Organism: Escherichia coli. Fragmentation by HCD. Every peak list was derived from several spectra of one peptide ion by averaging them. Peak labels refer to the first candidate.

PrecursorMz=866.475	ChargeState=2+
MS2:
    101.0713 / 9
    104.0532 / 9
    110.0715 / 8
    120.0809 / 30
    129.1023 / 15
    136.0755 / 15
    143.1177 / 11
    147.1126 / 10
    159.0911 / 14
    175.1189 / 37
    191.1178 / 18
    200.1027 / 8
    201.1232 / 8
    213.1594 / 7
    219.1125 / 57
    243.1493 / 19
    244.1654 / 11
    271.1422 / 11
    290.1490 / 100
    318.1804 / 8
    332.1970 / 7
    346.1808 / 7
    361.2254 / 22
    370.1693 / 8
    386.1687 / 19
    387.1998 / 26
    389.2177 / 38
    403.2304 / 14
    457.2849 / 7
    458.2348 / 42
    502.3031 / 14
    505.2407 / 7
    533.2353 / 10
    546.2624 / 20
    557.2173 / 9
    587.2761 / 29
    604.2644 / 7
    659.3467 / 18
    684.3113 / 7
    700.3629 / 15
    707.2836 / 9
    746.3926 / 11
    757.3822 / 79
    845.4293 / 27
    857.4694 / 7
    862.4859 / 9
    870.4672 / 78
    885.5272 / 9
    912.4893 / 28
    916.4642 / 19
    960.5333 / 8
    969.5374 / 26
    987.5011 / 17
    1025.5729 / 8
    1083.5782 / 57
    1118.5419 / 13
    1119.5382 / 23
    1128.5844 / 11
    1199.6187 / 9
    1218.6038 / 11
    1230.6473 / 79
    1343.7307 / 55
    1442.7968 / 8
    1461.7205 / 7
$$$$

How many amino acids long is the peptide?
Residues: 16.

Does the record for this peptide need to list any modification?
No modifications to list.

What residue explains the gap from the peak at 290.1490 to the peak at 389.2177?
The distance between the peaks is 99.0687, which fits the residue mass of valine (V), 99.0684.

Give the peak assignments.
mz,ion
175.12,y1
387.20,y3
458.23,y4
587.28,y5
700.36,y6
757.38,y7
870.47,y8
969.54,y9
1083.58,y10
1230.65,y11
1343.73,y12
219.11,b2
290.15,b3
389.22,b4
502.30,b5
862.49,b8
1442.80,b14
370.17,y3-NH3
746.39,b7-NH3
191.12,a2
361.23,a4
857.47,p-H2O++
213.16,VL internal
318.18,FAV internal
120.08,imm F

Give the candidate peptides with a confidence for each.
{"AFAVLFNVLGIEAPDR": "firm"}